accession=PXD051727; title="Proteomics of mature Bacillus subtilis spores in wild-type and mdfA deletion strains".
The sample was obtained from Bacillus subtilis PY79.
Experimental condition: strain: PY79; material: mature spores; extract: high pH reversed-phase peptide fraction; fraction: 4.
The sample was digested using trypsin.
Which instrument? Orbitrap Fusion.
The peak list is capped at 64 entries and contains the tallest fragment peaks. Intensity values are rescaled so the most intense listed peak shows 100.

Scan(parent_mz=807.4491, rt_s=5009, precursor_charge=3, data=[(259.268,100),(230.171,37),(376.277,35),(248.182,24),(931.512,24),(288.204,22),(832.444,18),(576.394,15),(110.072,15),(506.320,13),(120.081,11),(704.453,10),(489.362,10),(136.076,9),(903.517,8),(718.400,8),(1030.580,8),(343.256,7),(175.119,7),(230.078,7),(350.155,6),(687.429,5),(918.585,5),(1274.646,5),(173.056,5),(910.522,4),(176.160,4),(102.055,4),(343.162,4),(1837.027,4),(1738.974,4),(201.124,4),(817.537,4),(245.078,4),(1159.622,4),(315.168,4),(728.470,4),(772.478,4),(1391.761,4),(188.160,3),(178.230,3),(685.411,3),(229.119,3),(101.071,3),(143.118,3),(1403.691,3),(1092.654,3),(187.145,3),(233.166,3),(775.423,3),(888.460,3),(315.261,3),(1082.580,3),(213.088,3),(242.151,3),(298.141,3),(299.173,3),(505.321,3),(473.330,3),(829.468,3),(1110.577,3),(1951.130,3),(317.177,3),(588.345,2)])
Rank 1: (+229.16)-LYPNGGVVEDEVTLQSIK(+229.16) as its M+1 isotope [highly likely]
Modifications: a TMT 6/10/11-plex tag on the N-terminus and a TMT 6/10/11-plex tag on K18; Elemental formula: C103[13C]8H181N23[15N]2O34; Monoisotopic mass: 2418.3412 Da; Share of listed intensity explained: 30%; Bond coverage: 8 of 17; Order not shown by the fragments: P3-V12
Peak labels:
mz,ion
101.071,Q immonium
102.055,E immonium
136.076,Y immonium
230.171,tag ion
315.261,a1
343.256,b1
376.277,y1
489.362,y2
506.320,b2
576.394,y3
687.429,y4-17
704.453,y4
817.537,y5
918.585,y6